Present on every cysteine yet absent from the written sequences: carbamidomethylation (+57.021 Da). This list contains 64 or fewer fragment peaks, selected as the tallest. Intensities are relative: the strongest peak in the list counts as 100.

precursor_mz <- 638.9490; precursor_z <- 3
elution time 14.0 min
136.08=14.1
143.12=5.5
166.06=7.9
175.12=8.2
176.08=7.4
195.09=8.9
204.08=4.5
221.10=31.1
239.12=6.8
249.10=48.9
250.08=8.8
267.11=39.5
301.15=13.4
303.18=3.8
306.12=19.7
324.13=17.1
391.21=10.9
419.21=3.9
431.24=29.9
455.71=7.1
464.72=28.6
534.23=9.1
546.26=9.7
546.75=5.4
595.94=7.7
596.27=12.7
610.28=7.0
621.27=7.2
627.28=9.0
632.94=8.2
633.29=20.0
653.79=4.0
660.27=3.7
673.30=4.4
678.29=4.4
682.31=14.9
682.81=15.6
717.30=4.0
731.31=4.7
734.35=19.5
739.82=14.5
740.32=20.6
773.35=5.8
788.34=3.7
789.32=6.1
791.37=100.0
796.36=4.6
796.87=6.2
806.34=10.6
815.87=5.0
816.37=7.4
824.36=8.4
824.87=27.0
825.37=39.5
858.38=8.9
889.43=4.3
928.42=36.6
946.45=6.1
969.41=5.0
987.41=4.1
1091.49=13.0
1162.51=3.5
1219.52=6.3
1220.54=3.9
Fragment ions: 175.12 is y1+ +R | 303.18 is y2+ +Q | 431.24 is y3+ +Q | 546.26 is y4+ +D | 633.29 is y5+ +S | 734.35 is y6+ +T | 791.37 is y7+ +G | 928.42 is y8+ +H | 464.72 is y8++ | 1091.49 is y9+ +Y | 1162.51 is y10+ +A | 610.28 is y11++ +G | 653.79 is y12++ +S | 682.31 is y13++ +G | 739.82 is y14++ +D | 796.36 is y15++ +I | 824.87 is y16++ +G | 595.94 is y17+++ +H | 267.11 is b2+ +EH | 324.13 is b3+ +G | 824.36 is b9+ | 987.41 is b10+ +Y | 773.35 is y7-H2O+ | 455.71 is y8-H2O++ | 673.30 is y13-H2O++ | 731.31 is y14-NH3++ | 815.87 is y16-H2O++ | 816.37 is y16-NH3++ | 249.10 is b2-H2O+ | 306.12 is b3-H2O+ | 419.21 is b4-H2O+ | 534.23 is b5-H2O+ | 678.29 is b7-H2O+ | 806.34 is b9-H2O+ | 969.41 is b10-H2O+ | 239.12 is a2+ | 632.94 is p-H2O+++ | 195.09 is internal HG | 136.08 is Y immonium | 596.27 is y17+++ isotope | 682.81 is y13++ isotope | 740.32 is y14++ isotope | 796.87 is y15++ isotope | 825.37 is y16++ isotope
Likeliest peptide: EHGIDGSGAYHGTSDQQR
P(correct): 99%
Competing matches: nothing close
Modified residues: none
Calculated mass: 1913.8252 Da
Mass error: -0.0 ppm
Share of listed intensity explained: 81%
Cleavages seen: 17 of 17
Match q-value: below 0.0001
Residues the ladder does not order: none

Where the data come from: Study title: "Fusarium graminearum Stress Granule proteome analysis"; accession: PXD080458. Organism(s): Fusarium graminearum. Sample conditions: extract: stress granule-enriched fraction. Enzymatic digestion was performed using trypsin. What were the spectra measured on? Q Exactive.